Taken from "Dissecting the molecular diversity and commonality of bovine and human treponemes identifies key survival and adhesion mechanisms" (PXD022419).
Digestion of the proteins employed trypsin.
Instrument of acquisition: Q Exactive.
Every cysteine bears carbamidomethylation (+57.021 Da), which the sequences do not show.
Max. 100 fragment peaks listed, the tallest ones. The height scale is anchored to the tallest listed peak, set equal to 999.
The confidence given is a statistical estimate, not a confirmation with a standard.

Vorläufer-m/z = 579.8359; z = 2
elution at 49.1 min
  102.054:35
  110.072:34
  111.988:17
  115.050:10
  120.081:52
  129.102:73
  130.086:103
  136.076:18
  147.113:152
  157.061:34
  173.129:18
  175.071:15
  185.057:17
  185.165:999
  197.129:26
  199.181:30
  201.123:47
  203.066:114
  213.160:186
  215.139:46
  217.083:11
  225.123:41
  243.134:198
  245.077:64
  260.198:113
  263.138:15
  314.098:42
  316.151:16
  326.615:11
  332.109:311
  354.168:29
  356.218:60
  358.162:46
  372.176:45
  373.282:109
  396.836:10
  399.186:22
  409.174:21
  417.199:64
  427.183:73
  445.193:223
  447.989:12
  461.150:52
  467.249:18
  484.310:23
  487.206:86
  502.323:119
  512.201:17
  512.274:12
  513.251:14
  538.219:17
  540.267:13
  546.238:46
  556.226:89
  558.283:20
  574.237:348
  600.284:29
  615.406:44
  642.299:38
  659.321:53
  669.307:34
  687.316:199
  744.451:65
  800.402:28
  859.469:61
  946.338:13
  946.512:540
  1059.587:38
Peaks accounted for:
* 147.113 = y1
* 260.198 = y2
* 373.282 = y3
* 502.323 = y4
* 615.406 = y5
* 744.451 = y6
* 859.469 = y7
* 946.512 = y8
* 1059.587 = y9
* 213.160 = b2
* 129.102 = y1-H2O
* 130.086 = y1-NH3
* 484.310 = y4-H2O
* 185.165 = a2
* 173.129 = internal LS-CO
* 175.071 = internal SD-CO
* 185.057 = internal SD-H2O
* 201.123 = internal LS
* 203.066 = internal SD
* 215.139 = internal EI-CO
* 217.083 = internal DE-CO
* 225.123 = internal EI-H2O
* 243.134 = internal EI
* 245.077 = internal DE
* 314.098 = internal SDE-H2O
* 316.151 = internal LSD
* 332.109 = internal SDE
* 354.168 = internal EIE-H2O
* 356.218 = internal IEL
* 358.162 = internal DEI
* 372.176 = internal EIE
* 445.193 = internal LSDE
* 487.206 = internal DEIE
* 102.054 = immonium E
Top candidate: VLSDEIELIK, high
Formula: C52H91N11O18
Calculated monoisotopic mass: 1157.6544 Da
Mass error: +2.5 ppm
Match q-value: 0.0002